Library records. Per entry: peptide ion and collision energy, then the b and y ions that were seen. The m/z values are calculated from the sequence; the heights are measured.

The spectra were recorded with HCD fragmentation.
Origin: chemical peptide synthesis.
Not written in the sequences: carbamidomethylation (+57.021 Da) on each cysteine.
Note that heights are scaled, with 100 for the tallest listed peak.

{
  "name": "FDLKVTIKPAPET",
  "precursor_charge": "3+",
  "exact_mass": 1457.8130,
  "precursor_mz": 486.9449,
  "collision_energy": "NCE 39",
  "peak_mz": [120.066, 263.103, 346.161, 376.187, 478.277, 504.282, 514.251, 521.818, 557.337, 603.350, 642.346, 704.398, 817.482, 955.546],
  "int": [100, 41, 12, 11, 2, 7, 4, 4, 6, 18, 2, 11, 8, 2],
  "ion": ["y1", "b2", "y3", "b3", "y9^2", "b4", "y5", "b9^2", "b10^2", "b5", "y6", "b6", "b7", "y9"]
}

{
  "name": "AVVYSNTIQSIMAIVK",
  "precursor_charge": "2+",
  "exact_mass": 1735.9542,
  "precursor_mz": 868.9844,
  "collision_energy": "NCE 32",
  "peak_mz": [147.113, 171.113, 246.181, 270.181, 359.265, 430.302, 433.245, 520.277, 561.343, 674.427, 735.367, 761.459, 889.518, 1002.602, 1103.649, 1176.626, 1217.692, 1304.724, 1467.788, 1566.856],
  "int": [19, 100, 33, 90, 16, 23, 10, 5, 34, 9, 7, 34, 61, 38, 25, 2, 31, 56, 33, 7],
  "ion": ["y1", "b2", "y2", "b3", "y3", "y4", "b4", "b5", "y5", "y6", "b7", "y7", "y8", "y9", "y10", "b11", "y11", "y12", "y13", "y14"]
}

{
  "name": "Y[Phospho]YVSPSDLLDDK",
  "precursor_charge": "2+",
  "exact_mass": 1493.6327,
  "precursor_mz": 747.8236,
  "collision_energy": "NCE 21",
  "peak_mz": [147.113, 262.140, 377.167, 407.100, 490.251, 506.169, 544.777, 593.201, 603.335, 626.309, 718.362, 805.394, 892.312, 902.447, 989.479, 1005.396, 1088.547, 1118.481, 1233.508, 1348.534],
  "int": [1, 4, 9, 39, 5, 51, 2, 31, 2, 4, 1, 2, 1, 72, 100, 2, 23, 4, 3, 1],
  "ion": ["y1", "y2", "y3", "b2", "y4", "b3", "y10^2", "b4", "y5", "y11^2", "y6", "y7", "b7", "y8", "y9", "b8", "y10", "b9", "b10", "b11"]
}

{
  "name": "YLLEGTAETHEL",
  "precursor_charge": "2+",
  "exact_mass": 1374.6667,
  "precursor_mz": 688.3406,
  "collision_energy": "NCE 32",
  "peak_mz": [132.102, 277.155, 390.239, 398.203, 499.251, 519.281, 628.294, 699.331, 800.378, 857.400, 986.443, 1099.527, 1212.611],
  "int": [4, 100, 11, 30, 26, 4, 10, 16, 10, 70, 54, 62, 6],
  "ion": ["y1", "b2", "b3", "y3", "y4", "b4", "y5", "y6", "y7", "y8", "y9", "y10", "y11"]
}

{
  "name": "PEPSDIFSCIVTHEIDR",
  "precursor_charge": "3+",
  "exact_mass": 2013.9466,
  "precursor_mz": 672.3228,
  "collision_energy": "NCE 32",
  "peak_mz": [175.119, 227.103, 290.146, 324.155, 335.169, 385.693, 403.230, 435.227, 491.769, 526.214, 532.273, 571.785, 615.301, 639.298, 669.331, 688.835, 745.377, 770.379, 786.367, 802.891, 846.406, 869.448, 894.933, 959.454, 982.532, 1033.430, 1142.562, 1229.594, 1376.663],
  "int": [16, 67, 4, 1, 5, 5, 6, 3, 2, 2, 12, 4, 14, 5, 16, 25, 12, 24, 2, 14, 21, 20, 100, 4, 6, 2, 7, 13, 9],
  "ion": ["y1", "b2", "y2", "b3", "y5^2", "y6^2", "y3", "y7^2", "y8^2", "b5", "y4", "y9^2", "y10^2", "b6", "y5", "y11^2", "y12^2", "y6", "b7", "y13^2", "y14^2", "y7", "y15^2", "y16^2", "y8", "b9", "y9", "y10", "y11"]
}

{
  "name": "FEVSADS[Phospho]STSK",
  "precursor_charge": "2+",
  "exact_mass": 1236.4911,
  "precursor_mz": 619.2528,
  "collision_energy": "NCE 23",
  "peak_mz": [147.113, 277.118, 376.187, 463.219, 481.197, 534.256, 589.223, 649.283, 704.250, 775.287, 862.319, 961.387, 1090.430],
  "int": [5, 100, 22, 8, 9, 3, 6, 2, 13, 20, 63, 83, 6],
  "ion": ["y1", "b2", "b3", "b4", "y9^2", "b5", "y5", "b6", "y6", "y7", "y8", "y9", "y10"]
}